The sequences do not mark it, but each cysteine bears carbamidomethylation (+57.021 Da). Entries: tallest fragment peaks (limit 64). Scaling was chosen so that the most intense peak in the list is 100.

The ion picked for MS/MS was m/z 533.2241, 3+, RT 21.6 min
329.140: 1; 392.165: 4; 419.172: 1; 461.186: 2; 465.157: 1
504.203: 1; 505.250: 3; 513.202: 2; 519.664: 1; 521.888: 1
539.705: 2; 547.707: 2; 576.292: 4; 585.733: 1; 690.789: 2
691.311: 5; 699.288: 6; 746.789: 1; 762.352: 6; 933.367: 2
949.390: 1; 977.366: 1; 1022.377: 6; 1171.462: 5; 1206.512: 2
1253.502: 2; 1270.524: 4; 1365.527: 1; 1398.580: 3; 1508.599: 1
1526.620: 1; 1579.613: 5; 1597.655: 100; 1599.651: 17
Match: no peptide assigned
Neutral mass: 1596.650 Da

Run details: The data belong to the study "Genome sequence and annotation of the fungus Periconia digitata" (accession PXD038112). Species sampled: Periconia digitata. enzyme=trypsin. What were the spectra measured on? timsTOF Pro.